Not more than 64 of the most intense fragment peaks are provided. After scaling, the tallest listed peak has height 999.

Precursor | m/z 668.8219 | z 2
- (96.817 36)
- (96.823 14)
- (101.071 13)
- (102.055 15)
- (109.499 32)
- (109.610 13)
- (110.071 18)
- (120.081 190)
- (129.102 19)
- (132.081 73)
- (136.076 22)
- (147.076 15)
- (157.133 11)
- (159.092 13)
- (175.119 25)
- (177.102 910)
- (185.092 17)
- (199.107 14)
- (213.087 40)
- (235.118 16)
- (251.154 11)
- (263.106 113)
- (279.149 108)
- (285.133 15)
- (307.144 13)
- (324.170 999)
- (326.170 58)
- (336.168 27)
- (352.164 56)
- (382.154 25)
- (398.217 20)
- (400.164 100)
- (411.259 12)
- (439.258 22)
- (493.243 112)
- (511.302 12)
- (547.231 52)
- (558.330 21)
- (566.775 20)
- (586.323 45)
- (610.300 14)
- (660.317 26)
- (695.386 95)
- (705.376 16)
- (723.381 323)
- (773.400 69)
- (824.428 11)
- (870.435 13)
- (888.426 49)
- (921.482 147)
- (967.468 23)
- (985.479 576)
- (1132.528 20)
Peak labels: y1-64 = 102.06; immonium H = 110.07; immonium F = 120.08; a1 = 177.10; internal PD-28 = 185.09; y2-64 = 199.11; internal PD = 213.09; internal HP = 235.12; y2 = 263.11; internal FH = 285.13; a2 = 324.17; internal PDL = 326.17; y3-64 = 336.17; b2 = 352.16; y3-18 = 382.15; internal LFH = 398.22; y3 = 400.16; y8^2+ = 493.24; internal LLFH = 511.30; y4 = 547.23; y9^2+ = 566.78; internal PDLLF = 586.32; y5 = 660.32; internal PDLLFH = 723.38; y6 = 773.40; y7-64 = 824.43; y7 = 888.43; y8-64 = 921.48; y8-18 = 967.47; y8 = 985.48
Possible identities:
#1 (+57.02)-FFPDLLFHPM(+15.99): 75%
#2 (+57.02)-FFPDLLFHP(+15.99)M: 10%
#3 anything else: 15%
The site of the modification is ambiguous.
Measured neutral mass: 1335.629 Da

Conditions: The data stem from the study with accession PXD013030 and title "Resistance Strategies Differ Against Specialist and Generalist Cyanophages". Experimental condition: organism: Synechococcus; treatment: uninfected. Proteolytic enzyme: trypsin. Fragment spectra were generated by HCD and measured on Q Exactive.